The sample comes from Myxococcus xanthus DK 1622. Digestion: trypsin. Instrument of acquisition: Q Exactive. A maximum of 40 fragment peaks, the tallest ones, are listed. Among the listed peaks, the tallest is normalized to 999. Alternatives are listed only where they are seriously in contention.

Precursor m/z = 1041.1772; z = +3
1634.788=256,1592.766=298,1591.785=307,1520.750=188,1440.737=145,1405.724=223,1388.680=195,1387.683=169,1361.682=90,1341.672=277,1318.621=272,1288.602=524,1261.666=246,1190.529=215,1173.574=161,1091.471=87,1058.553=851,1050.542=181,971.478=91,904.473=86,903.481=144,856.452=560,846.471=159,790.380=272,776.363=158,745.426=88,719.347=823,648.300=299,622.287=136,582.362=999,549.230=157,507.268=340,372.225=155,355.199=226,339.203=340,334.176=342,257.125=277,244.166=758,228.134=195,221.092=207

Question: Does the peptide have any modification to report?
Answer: No modifications to list.

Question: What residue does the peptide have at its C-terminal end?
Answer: K (lysine).

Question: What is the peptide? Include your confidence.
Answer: GQAYEVQADEVQVLGFVDDPDTYPIQPK (confident)

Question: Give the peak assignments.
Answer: y(5)+ 582.362; y(9)+ 1058.553; y(2)+ 244.166; y(11)+ 1288.602; int. PIQ 339.203; y(14)+ 1591.785; b(6)+ 648.300; b(3)+ 257.125; y(3)-NH3+ 355.199; b(11)+ 1190.529; y(12)+ isotope 1388.680; int. VQ 228.134; y(12)+ 1387.683; y(10)+ 1173.574; y(7)+ 846.471; b(7)+ 776.363; b(5)+ 549.230; y(3)+ 372.225; y(6)+ 745.426; b(10)+ 1091.471

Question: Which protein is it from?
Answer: Asparagine--tRNA ligase (asnS, Q1DA04), residues 87 to 114.

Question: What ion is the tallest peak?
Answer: m/z 582.362 is y(5)+: the last 5 residues (PIQPK), charge 1+.